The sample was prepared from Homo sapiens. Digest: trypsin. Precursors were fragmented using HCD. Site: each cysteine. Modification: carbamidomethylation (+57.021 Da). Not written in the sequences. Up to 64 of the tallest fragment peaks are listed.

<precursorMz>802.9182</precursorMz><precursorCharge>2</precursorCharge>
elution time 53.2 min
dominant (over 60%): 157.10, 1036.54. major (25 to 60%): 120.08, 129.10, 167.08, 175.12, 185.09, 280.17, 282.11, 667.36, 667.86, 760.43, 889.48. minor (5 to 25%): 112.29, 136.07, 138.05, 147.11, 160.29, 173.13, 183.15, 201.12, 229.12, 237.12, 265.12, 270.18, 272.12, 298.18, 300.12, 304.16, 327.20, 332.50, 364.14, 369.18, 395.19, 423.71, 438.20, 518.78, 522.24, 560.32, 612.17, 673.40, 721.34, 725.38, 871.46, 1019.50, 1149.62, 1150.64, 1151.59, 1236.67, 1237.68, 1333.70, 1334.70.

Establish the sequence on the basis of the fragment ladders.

The precursor is at m/z 802.9182, its charge is 2+, and its neutral mass is 1603.822 Da.

y ladder, read from the C-terminal end, beginning with water plus a proton (19.018):
y1 175.12: +156.10 = R
y2 304.16: +129.04 = E
y4 560.32: +256.16 = a gap that could be K + Q
y5 673.40: +113.08 = L/I
y6 760.43: +87.03 = S
y7 889.48: +129.05 = E
y8 1036.54: +147.06 = F
y9 1149.62: +113.08 = L/I
y10 1236.67: +87.05 = S
Spacing between the final y ion and MH+: 368.16 = an unresolved gap

From the N-terminus, the b series, with one proton (1.007) as its origin:
b? 157.10: +156.09 = a gap that could be R, or G + V
b? 272.12: +115.02 = D
b? 369.18: +97.06 = P

So far the sequence reads (156.09 Da)DPSLFESL(256.16 Da)ER, with masses in place of the unread parts. Mass does not tell L from I, so L stands for either.

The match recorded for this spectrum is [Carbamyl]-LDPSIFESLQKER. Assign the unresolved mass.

156.09 Da is [Carbamyl]-L, whose residues add up to 156.090.
256.16 Da is QK, whose residues add up to 256.154.
Whole peptide: calculated 1603.821 Da, measured 1603.822.

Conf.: 99%
Ions assigned: 120.08 F immonium, 129.10 a1, 157.10 b1, 167.08 internal PS-18, 173.13 internal SI-28, 175.12 y1, 185.09 internal PS, 201.12 internal SI, 272.12 b2, 280.17 internal PSI-18, 282.11 internal DPS-18, 298.18 internal PSI, 300.12 internal DPS, 304.16 y2, 369.18 b3, 438.20 b4-18, 518.78 y8^2+, 560.32 y4, 667.36 y11^2+, 667.86 y11^2+ isotope, 673.40 y5, 760.43 y6, 871.46 y7-18, 889.48 y7, 1019.50 y8-17, 1036.54 y8, 1149.62 y9, 1236.67 y10, 1237.68 y10 isotope, 1333.70 y11